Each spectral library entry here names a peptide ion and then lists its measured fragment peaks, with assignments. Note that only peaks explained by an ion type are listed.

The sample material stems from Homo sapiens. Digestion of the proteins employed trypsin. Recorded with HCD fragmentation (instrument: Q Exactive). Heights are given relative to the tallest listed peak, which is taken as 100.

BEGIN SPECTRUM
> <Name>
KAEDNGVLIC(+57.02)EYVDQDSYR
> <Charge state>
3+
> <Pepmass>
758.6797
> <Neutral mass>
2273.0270
#mz|RA (%)|Annotation
136.075|100|imm(Y)
175.118|56|y1
783.323|39|y6
827.424|31|b8
882.393|27|y7
714.341|25|b7
940.507|23|b9
1045.454|19|y8
668.297|19|y5
133.043|15|imm(C(cam))
158.092|15|y1-NH3
414.211|14|b8²⁺
1334.523|12|y10
112.087|12|imm(R-NH3)
1229.577|11|b11
1174.499|11|y9
425.215|11|y3
540.233|9|y4
END SPECTRUM
P(correct): 0.99

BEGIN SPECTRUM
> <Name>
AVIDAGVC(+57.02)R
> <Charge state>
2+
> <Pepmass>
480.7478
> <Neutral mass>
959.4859
#mz|RA (%)|Annotation
143.117|100|a2
470.259|83|b5
677.299|76|y6
790.384|67|y7
562.275|65|y5
171.112|57|b2
175.118|34|y1
491.236|27|y4
395.695|27|y7²⁺
318.121|16|y2-NH3
133.043|12|imm(C(cam))
284.197|11|b3
244.093|8|int DAG
158.092|6|y1-NH3
434.214|6|y3
112.087|6|imm(R-NH3)
300.155|4|int IDA
END SPECTRUM
P(correct): 0.99